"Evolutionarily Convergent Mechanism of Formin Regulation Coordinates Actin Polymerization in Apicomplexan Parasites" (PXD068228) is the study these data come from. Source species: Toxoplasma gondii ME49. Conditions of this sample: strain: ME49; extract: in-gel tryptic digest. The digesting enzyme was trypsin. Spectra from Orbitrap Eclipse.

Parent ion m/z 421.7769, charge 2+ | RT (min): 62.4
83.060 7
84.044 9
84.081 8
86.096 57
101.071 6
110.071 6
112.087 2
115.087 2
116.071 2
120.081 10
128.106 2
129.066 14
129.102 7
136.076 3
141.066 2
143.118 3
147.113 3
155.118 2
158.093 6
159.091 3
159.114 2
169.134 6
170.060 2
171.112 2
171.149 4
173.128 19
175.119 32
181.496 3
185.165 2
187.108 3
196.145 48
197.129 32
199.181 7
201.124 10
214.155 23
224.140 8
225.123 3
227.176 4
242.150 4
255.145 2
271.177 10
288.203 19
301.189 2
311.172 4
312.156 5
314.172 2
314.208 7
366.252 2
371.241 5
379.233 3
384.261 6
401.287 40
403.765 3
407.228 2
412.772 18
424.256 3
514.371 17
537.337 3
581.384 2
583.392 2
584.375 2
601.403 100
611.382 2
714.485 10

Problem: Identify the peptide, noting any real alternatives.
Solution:
1) QLLSLLR (0.85)

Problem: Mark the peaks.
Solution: 175.119 = y1, 288.203 = y2, 401.287 = y3, 601.403 = y5, 714.485 = y6, 242.150 = b2, 158.093 = y1-NH3, 271.177 = y2-NH3, 384.261 = y3-NH3, 583.392 = y5-H2O, 584.375 = y5-NH3, 224.140 = b2-H2O, 225.123 = b2-NH3, 424.256 = b4-H2O, 537.337 = b5-H2O, 101.071 = a1, 214.155 = a2, 412.772 = p-H2O++, 173.128 = int(LS-CO), 199.181 = int(LL-CO), 201.124 = int(LS), 227.176 = int(LL), 314.208 = int(LLS), 84.044 = imm(Q-NH3), 86.096 = imm(L/I), 112.087 = imm(R-NH3)

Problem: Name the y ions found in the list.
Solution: y1, y2, y3, y5 and y6.

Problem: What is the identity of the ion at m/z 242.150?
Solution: Assignment for m/z 242.150: b2, i.e. the first 2 residues (QL), charge 1+.

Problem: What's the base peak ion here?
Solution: The identity of the m/z 601.403 peak is y5: the last 5 residues (LSLLR), charge 1+.

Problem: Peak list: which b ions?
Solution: b2.